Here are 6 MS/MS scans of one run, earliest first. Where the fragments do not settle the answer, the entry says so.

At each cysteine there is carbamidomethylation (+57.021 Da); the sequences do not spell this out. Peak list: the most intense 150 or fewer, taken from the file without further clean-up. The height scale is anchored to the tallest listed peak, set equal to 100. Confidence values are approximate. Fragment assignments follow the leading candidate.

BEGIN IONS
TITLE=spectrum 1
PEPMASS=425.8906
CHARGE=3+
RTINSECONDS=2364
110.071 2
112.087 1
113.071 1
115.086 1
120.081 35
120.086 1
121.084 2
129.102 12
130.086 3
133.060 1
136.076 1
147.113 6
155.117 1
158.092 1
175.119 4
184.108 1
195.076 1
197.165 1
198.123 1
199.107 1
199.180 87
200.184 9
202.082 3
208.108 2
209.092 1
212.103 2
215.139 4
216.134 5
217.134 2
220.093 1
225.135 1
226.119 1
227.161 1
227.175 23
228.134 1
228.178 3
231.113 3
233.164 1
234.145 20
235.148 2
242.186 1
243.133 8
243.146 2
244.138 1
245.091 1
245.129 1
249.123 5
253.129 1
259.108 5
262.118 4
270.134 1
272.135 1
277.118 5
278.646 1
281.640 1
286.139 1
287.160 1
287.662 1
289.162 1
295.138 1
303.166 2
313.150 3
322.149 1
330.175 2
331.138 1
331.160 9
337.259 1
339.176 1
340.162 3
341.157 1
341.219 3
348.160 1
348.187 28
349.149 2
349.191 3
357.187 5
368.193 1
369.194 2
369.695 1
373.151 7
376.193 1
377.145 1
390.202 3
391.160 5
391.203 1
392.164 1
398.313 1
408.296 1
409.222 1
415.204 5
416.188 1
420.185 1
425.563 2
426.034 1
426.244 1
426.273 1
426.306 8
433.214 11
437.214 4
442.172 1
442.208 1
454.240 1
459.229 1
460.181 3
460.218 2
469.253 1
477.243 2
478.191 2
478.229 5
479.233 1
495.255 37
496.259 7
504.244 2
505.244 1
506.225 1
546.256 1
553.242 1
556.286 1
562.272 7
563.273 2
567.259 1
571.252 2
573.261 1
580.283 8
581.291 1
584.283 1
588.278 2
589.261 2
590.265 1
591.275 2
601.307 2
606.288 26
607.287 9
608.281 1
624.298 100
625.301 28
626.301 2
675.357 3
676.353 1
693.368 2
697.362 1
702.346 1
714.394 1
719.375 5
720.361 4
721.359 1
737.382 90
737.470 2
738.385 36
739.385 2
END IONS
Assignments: no ion series assigned
Ranking: no peptide assigned

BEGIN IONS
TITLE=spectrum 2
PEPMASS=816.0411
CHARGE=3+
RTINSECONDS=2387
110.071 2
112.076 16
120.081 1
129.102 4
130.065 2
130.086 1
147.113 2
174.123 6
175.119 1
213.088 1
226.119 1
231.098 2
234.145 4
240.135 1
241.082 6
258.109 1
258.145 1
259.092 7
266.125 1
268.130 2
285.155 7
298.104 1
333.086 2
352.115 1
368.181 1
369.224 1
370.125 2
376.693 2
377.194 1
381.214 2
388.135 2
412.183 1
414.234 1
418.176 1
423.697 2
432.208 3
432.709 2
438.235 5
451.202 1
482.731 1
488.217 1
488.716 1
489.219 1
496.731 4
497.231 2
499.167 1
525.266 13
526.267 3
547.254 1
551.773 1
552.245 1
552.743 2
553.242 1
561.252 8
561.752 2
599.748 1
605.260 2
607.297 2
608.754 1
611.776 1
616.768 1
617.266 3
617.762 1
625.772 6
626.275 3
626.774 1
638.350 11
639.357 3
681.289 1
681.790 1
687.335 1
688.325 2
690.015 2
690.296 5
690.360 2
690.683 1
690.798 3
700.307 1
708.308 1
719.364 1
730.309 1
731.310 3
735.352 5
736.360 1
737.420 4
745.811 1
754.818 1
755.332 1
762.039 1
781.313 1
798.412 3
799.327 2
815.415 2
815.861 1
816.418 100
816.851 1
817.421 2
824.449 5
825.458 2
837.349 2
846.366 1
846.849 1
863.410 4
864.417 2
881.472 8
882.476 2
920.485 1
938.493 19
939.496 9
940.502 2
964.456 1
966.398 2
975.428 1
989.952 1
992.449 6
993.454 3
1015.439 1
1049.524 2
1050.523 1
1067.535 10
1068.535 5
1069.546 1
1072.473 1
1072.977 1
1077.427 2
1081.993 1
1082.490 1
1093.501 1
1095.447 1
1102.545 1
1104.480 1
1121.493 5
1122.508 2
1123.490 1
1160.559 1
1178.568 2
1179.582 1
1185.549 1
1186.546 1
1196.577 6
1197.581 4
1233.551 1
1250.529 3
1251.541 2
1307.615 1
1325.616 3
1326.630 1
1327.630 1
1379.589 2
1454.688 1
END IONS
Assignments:
y1 +K	147.113
y2 +S	234.145
y3 +F	381.214
y4 +G	438.235
y5 +S	525.266
y6 +L	638.350
y7 +V	737.420
y8 +S	824.449
y9 +G	881.472
y10 +G	938.493
y11 +E	1067.535
y12 +E	1196.577
y13 +E	1325.616
b2 +K(fo)Q	285.155
b5 +GQH	607.297
b6 +Q	735.352
b6^2	368.181
b7 +Q	863.410
b7^2	432.208
b8 +E	992.449
b8^2	496.731
b9 +E	1121.493
b9^2	561.252
b10 +E	1250.529
b10^2	625.772
b11 +E	1379.589
b11^2	690.296
b12^2 +E	754.818
y1-17	130.086
y10-18	920.485
y11-18	1049.524
y12-18	1178.568
y13-18	1307.615
y20-18^2	1072.473
y20-17^2	1072.977
b2-17	268.130
b7-17^2	423.697
b8-17	975.428
b8-17^2	488.217
b9-17	1104.480
b9-18^2	552.245
b9-17^2	552.743
b10-18^2	616.768
b10-17^2	617.266
b11-18^2	681.289
b12-18^2	745.811
b15-17^2	846.849
a1	129.102
a8	964.456
a9	1093.501
int. EE-28	231.098
int. LSG-18	240.135
int. EE-18	241.082
int. QE	258.109
int. LSG	258.145
int. EE	259.092
int. QH	266.125
int. EEE-18	370.125
int. EEE	388.135
int. QGQH	451.202
Imm-H	110.071
Imm-F	120.081
b7^2+i	432.709
b8-17^2+i	488.716
b8-17^2+2i	489.219
b8^2+i	497.231
y5+i	526.267
b9-17^2+i	553.242
b9^2+i	561.752
b10^2+i	626.275
b10^2+2i	626.774
y6+i	639.357
b11-18^2+i	681.790
b11^2+i	690.798
b6+i	736.360
y8+i	825.458
b7+i	864.417
y9+i	882.476
y10+i	939.496
y10+2i	940.502
b8+i	993.454
y11-18+i	1050.523
y11+i	1068.535
y11+2i	1069.546
y12+i	1197.581
b10+i	1251.541
y13+i	1326.630
y13+2i	1327.630
Ranking:
1) K(fo)QGQHQQEEEEEGGSVLSGFSK 70%
2) (fo)-KQGQHQQEEEEEGGSVLSGFSK 20%
The doubt is over which residue is modified.

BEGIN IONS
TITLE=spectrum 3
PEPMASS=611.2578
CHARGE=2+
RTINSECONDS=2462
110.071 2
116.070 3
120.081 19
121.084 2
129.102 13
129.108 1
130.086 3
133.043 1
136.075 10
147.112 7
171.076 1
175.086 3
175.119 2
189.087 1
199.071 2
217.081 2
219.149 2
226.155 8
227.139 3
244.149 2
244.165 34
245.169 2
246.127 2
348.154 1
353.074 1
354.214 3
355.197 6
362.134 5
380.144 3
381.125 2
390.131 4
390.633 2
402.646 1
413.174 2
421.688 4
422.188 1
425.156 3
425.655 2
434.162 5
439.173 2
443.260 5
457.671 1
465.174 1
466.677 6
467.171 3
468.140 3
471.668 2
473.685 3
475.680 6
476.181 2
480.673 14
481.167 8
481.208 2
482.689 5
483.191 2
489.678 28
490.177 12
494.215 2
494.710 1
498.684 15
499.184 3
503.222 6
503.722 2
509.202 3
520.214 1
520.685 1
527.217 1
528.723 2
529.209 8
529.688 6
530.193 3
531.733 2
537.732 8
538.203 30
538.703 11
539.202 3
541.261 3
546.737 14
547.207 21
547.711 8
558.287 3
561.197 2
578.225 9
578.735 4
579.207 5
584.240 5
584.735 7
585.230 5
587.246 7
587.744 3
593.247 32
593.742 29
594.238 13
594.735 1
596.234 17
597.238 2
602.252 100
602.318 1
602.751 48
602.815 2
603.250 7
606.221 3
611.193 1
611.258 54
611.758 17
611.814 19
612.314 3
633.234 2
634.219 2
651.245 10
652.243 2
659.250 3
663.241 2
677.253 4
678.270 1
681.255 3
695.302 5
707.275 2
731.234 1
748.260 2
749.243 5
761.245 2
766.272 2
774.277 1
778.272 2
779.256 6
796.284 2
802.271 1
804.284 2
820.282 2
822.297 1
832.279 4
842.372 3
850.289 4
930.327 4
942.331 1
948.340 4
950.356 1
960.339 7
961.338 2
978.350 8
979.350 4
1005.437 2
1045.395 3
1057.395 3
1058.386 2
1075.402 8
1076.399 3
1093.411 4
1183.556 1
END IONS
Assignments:
y1 +K	147.112
y2 +P	244.165
y4 +AQ	443.260
y5 +D(ca)	596.234
y6 +V	695.302
y6^2	348.154
y7 +F	842.372
y7^2	421.688
y8 +Y	1005.437
y8^2	503.222
y9^2 +S	546.737
b2 +ES	217.081
b3 +Y	380.144
b4 +F	527.217
b6 +VD(ca)	779.256
b7 +A	850.289
b8 +Q	978.350
b9 +P	1075.402
y1-18	129.102
y1-17	130.086
y2-18	226.155
y2-17	227.139
y3-18	354.214
y3-17	355.197
y5-18	578.225
y5-17	579.207
y6-17	678.270
y7-17^2	413.174
y8-18^2	494.215
y8-17^2	494.710
y9-18^2	537.732
b2-18	199.071
b3-18	362.134
b4-18	509.202
b6-18	761.245
b7-18	832.279
b8-18	960.339
b9-18	1057.395
a2	189.087
a7	822.297
a8	950.356
p-18^2	602.252
p^2	611.258
int. D(ca)AQ	353.074
Imm-F	120.081
Imm-Y	136.075
Imm-F+i	121.084
y2+i	245.169
y7^2+i	422.188
y8^2+i	503.722
y5+i	597.238
p-18^2+i	602.751
p-18^2+2i	603.250
p^2+i	611.758
b8-18+i	961.338
b8+i	979.350
b9+i	1076.399
Ranking:
1) ESYFVDAQPK with a calcium ion in place of two protons (+37.947 Da); the site is not settled 90%

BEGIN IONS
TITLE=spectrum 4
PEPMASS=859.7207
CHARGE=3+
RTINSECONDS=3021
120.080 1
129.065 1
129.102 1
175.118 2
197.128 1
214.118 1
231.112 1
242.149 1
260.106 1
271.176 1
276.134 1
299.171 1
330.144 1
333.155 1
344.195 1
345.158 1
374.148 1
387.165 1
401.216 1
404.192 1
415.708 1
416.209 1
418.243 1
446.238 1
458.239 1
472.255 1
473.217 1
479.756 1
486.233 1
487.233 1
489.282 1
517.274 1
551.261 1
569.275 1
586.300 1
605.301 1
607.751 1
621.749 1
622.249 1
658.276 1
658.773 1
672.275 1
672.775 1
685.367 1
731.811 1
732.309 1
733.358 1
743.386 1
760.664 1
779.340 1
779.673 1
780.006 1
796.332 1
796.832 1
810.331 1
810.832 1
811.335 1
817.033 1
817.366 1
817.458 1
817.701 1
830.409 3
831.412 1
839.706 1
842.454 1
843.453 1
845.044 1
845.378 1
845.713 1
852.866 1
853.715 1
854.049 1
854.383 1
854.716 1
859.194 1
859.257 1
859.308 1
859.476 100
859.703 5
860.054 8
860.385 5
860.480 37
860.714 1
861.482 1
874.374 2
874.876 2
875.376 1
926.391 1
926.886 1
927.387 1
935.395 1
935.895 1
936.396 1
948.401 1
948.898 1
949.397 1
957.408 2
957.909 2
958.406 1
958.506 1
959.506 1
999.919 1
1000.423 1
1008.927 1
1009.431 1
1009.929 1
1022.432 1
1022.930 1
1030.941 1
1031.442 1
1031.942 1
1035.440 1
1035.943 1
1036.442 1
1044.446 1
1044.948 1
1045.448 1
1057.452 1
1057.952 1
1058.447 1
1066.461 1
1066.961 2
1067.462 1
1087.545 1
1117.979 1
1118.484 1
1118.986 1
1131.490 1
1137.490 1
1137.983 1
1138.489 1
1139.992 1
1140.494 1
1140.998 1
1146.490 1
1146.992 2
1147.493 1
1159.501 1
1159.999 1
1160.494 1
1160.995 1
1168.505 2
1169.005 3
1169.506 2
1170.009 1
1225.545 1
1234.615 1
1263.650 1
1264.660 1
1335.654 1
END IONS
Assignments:
y1 +R	175.118
y5	605.301
y6 +Q	733.358
y7 +P	830.409
y7^2	415.708
y8 +K	958.506
y8^2	479.756
y9 +E	1087.545
y10 +F	1234.615
y11 +T	1335.654
y16^2	957.408
y17^2 +F	1030.941
y18^2 +A	1066.461
y19^2 +F	1139.992
y20^2 +G	1168.505
y20^3	779.340
y21^3 +I	817.033
b2 +GA	129.065
b3 +I	242.149
b4 +G	299.171
b5 +F	446.238
b6 +A	517.274
b16^2	874.374
y16-18^2	948.401
y16-17^2	948.898
y17-17^2	1022.432
y18-18^2	1057.452
y18-17^2	1057.952
y19-17^2	1131.490
y20-18^2	1159.501
y20-17^2	1159.999
b8-18	743.386
a4	271.176
a5	418.243
a6	489.282
p-18^3	853.715
int. GFA	276.134
Imm-F	120.080
y7^2+i	416.209
y20^3+i	779.673
y20^3+2i	780.006
y21^3+i	817.366
y21^3+2i	817.701
y7+i	831.412
p-18^3+i	854.049
p-18^3+2i	854.383
p-18^3+3i	854.716
b16^2+i	874.876
b16^2+2i	875.376
y16-17^2+i	949.397
y16^2+i	957.909
y16^2+2i	958.406
y8+i	959.506
y17-17^2+i	1022.930
y17^2+i	1031.442
y17^2+2i	1031.942
y18-17^2+i	1058.447
y18^2+i	1066.961
y18^2+2i	1067.462
y19^2+i	1140.494
y19^2+2i	1140.998
y20-17^2+i	1160.494
y20-17^2+2i	1160.995
y20^2+i	1169.005
y20^2+2i	1169.506
y20^2+3i	1170.009
Ranking:
1) GAIGFAFPGCPETFEKPQQQSSR with a calcium ion in place of two protons (+37.947 Da); the site is not settled 90%

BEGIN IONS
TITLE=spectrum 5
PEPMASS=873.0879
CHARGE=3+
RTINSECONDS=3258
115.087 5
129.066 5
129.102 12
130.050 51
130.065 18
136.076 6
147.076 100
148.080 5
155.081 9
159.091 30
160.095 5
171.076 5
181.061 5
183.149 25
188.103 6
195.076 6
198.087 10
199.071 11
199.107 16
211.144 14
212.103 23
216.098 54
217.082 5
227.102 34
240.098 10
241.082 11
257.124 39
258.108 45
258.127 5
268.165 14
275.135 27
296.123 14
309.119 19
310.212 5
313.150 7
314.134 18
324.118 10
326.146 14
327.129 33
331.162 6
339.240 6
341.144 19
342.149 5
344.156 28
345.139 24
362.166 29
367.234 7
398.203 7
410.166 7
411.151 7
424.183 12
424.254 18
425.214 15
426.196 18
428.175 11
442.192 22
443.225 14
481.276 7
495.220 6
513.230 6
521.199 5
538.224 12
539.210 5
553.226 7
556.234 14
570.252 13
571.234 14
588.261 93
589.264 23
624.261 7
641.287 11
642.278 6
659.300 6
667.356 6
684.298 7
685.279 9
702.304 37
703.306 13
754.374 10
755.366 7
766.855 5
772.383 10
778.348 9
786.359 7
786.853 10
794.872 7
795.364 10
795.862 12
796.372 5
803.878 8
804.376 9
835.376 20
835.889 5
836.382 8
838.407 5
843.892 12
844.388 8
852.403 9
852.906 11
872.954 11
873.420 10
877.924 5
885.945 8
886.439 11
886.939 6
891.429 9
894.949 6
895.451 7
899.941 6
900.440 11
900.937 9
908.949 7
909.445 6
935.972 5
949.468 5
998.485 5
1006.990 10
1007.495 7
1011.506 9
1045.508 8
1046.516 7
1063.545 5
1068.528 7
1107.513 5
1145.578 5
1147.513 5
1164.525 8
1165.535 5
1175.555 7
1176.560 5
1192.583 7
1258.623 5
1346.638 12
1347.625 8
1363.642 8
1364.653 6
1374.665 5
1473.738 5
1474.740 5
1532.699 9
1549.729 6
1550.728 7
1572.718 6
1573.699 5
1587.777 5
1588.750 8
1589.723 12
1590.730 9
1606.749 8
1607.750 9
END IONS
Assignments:
y1 +Q	147.076
y2 +Q	275.135
y3 +S	362.166
y5 +PE	588.261
y6 +N	702.304
y9 +PLV	1011.506
y10 +G	1068.528
b2 +QS	216.098
b3 +Q	344.156
b4 +V	443.225
b6 +SE	659.300
b7 +L	772.383
b9 +KY	1063.545
b10 +E	1192.583
b12 +GN	1363.642
b13 +W	1549.729
b14 +G	1606.749
b14^2	803.878
b15^2 +P	852.403
b16^2 +L	908.949
y1-18	129.066
y1-17	130.050
y2-18	257.124
y2-17	258.108
y3-17	345.139
y5-18	570.252
y5-17	571.234
y6-18	684.298
y6-17	685.279
b2-18	198.087
b2-17	199.071
b3-18	326.146
b3-17	327.129
b4-18	425.214
b4-17	426.196
b5-17	513.230
b6-18	641.287
b6-17	642.278
b7-18	754.374
b10-17	1175.555
b13-17	1532.699
b13-17^2	766.855
b14-18	1588.750
b14-17	1589.723
b14-18^2	794.872
b14-17^2	795.364
b15-17^2	843.892
b16-18^2	899.941
b16-17^2	900.440
b17-18^2	949.468
b18-17^2	1006.990
a2	188.103
int. GP	155.081
int. PL-28	183.149
int. PE-28	199.107
int. PL	211.144
int. NP	212.103
int. SE	217.082
int. PE	227.102
int. GPL	268.165
int. PES-18	296.123
int. PLV	310.212
int. PES	314.134
int. NPE	341.144
int. GPLV	367.234
int. PLVN	424.254
int. NPES	428.175
int. PESQ	442.192
Imm-Y	136.076
Imm-W	159.091
y1+i	148.080
Imm-W+i	160.095
y2-18+i	258.127
int. NPE+i	342.149
y5+i	589.264
y6+i	703.306
b14-17^2+i	795.862
b14^2+i	804.376
b15-17^2+i	844.388
b15^2+i	852.906
b16-17^2+i	900.937
b16^2+i	909.445
b18-17^2+i	1007.495
b10-17+i	1176.560
b12+i	1364.653
b13+i	1550.728
b14-17+i	1590.730
b14+i	1607.750
Ranking:
1) QSQVSELKYEGNWGPLVNPESQQ 99%
Precursor error: -1.4 ppm
Cleavages seen: 17 of 22
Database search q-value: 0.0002

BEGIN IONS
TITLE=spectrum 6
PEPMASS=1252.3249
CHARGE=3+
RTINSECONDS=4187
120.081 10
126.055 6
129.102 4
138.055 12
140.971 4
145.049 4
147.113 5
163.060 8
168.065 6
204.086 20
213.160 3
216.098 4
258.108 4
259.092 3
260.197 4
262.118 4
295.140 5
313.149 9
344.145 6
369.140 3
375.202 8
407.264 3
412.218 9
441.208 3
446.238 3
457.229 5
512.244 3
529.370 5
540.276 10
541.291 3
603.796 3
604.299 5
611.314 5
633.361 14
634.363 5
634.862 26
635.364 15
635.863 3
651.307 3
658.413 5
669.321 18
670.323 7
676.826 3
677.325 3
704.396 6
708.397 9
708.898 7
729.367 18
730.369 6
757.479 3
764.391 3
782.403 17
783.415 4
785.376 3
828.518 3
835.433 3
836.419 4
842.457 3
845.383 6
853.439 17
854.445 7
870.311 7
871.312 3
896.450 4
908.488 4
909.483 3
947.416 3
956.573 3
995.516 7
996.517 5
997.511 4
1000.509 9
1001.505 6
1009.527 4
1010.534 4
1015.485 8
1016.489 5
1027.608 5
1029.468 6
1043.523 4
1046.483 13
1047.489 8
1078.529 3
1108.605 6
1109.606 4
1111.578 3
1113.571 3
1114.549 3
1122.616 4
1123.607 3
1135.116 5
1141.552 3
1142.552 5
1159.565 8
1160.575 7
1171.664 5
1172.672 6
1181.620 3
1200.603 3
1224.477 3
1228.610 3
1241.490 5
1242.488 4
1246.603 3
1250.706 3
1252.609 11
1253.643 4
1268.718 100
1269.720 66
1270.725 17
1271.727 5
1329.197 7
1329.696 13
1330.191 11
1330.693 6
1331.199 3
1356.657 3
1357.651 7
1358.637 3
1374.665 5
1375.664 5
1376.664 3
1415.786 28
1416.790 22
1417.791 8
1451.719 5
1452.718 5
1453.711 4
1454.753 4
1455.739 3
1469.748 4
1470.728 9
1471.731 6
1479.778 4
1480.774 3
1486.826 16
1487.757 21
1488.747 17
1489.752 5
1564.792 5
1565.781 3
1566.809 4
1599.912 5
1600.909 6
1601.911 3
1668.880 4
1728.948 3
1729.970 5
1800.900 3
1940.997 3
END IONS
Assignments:
y1 +K	147.113
y2 +L	260.197
y4 +K(fo)L	529.370
y5 +E	658.413
y6 +V	757.479
y7 +A	828.518
y8 +Q	956.573
y9 +A	1027.608
y11 +GS	1171.664
y12 +P	1268.718
y12^2	634.862
y13 +F	1415.786
y13^2	708.397
y14 +A	1486.826
y15 +L	1599.912
y16 +E	1728.948
b2 +NF	262.118
b3 +L	375.202
b4 +A	446.238
b9	947.416
b10 +V	1046.483
b11 +I	1159.565
b12 +S	1246.603
b13 +Q	1374.665
b14 +I	1487.757
y1-18	129.102
y12-18	1250.706
b10-17	1029.468
b11-18	1141.552
b11-17	1142.552
b13-18	1356.657
b14-18	1469.748
b14-17	1470.728
int. VI	213.160
int. SQ	216.098
int. QE	258.108
int. PSQ-18	295.140
int. PSQ	313.149
int. PSQV	412.218
int. PGSAQ	441.208
int. PGSAQA	512.244
int. PSQVQ	540.276
int. PSQVQE	669.321
Imm-F	120.081
y12^2+i	635.364
y12^2+2i	635.863
int. PSQVQE+i	670.323
y13^2+i	708.898
b10+i	1047.489
b11+i	1160.575
y11+i	1172.672
y12+i	1269.720
y12+2i	1270.725
y12+3i	1271.727
b13+i	1375.664
b13+2i	1376.664
y13+i	1416.790
y13+2i	1417.791
b14-17+i	1471.731
y15+i	1600.909
y15+2i	1601.911
Ranking:
1) NFLAGSQDNVISQIPSQVQELAFPGSAQAVEK(fo)LLK 90%
Precursor error: -1.3 ppm
Cleavages seen: 23 of 34
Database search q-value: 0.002

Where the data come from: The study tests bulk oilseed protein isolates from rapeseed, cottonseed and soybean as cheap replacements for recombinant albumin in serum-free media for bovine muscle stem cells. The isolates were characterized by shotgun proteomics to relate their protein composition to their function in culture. The enzyme used for digestion was trypsin. Fragmentation by HCD; spectra measured on Orbitrap Exploris 480.